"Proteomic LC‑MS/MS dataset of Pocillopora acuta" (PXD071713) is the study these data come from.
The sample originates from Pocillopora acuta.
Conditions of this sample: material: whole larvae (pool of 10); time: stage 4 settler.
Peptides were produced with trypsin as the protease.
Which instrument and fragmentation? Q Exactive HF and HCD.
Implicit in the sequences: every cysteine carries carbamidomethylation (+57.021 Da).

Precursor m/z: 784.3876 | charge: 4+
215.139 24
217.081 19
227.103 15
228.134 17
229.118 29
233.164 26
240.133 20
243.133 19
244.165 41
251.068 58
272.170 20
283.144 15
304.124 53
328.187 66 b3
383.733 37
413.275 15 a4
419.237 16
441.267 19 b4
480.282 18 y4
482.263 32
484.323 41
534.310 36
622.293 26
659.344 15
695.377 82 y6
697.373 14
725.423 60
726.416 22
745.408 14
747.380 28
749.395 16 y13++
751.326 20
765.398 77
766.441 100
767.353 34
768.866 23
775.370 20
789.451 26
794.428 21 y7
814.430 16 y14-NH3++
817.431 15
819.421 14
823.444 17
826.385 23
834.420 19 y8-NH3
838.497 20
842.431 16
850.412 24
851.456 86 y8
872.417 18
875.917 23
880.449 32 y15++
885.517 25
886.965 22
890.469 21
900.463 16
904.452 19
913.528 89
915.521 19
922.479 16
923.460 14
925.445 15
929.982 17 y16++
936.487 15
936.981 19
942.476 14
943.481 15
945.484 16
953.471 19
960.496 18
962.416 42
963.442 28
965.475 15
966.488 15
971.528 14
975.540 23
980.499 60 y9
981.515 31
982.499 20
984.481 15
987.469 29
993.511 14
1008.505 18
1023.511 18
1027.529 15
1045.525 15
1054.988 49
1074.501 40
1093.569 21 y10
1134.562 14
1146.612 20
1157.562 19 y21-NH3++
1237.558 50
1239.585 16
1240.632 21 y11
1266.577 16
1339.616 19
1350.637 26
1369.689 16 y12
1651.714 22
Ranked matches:
1. VIDIFDTDGNGEVDFKEFIEGVSQFSVK | 0.90
Mass error: +2.6 ppm
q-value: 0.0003
Precursor neutral mass: 3133.521 Da
Residues whose order the peaks leave open: V1-D3, F5-E12, D14-F15, S23-Q24, F25-K28